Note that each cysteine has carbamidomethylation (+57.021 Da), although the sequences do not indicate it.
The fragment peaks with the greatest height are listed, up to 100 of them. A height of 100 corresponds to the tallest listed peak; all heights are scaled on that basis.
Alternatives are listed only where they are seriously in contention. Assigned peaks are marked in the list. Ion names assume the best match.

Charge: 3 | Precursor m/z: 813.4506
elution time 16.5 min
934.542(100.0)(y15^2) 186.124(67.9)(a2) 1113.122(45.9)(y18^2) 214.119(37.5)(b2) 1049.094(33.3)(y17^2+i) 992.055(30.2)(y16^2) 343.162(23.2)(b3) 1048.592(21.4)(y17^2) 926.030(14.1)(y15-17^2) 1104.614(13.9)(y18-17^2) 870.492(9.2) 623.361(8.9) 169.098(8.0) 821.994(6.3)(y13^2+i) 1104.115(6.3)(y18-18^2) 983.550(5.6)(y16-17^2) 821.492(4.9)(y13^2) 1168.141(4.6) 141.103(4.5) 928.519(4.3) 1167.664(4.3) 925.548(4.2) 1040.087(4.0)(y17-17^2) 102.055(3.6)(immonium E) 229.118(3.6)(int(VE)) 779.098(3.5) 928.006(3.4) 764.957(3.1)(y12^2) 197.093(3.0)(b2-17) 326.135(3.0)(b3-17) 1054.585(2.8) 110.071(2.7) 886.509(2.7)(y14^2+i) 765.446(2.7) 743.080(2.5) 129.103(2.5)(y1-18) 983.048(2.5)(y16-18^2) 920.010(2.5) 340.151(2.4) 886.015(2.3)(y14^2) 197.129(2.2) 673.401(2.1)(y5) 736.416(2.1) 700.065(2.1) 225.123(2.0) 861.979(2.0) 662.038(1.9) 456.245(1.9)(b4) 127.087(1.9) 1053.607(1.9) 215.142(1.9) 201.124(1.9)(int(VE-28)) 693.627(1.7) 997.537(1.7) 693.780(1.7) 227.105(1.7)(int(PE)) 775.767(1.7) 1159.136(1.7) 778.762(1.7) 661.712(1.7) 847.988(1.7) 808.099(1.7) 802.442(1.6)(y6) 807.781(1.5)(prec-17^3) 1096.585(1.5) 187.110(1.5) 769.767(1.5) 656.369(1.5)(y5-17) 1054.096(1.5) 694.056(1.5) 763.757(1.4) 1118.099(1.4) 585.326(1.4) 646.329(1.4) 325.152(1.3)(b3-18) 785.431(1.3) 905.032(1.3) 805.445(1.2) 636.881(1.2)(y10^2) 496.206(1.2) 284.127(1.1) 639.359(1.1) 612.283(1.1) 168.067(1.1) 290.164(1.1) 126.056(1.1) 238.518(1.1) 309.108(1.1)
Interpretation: NVEIDPEIQKVKSREREQIK, 0.99
Elemental formula: C104H180N32O35; Theoretical neutral mass: 2437.3289 Da; Mass error: +0.4 ppm; Intensity explained: 78%; Backbone bonds with an ion: 10 of 19; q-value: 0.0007; From protein: Keratin, type II cytoskeletal 1 (KRT1, P04264); Position in protein: 166-185; Protein's organism: Homo sapiens; Neutral mass: 2437.330 Da; Cleavage: one end was not made by the enzyme; Residues whose order the peaks leave open: N1-V2, Q9-K10, V11-R14, R16-K20

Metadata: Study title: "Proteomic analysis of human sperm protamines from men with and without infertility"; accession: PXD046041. In terms of species, the sample is from Homo sapiens. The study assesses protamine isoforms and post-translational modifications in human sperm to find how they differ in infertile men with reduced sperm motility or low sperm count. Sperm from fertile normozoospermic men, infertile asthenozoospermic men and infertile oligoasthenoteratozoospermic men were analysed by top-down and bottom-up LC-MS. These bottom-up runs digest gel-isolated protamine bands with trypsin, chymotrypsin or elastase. Sample conditions: material: sperm; extract: acid-extracted protamines, gel bands of protamine 1 and 2. enzyme=chymotrypsin. Measured on Orbitrap Fusion Lumos.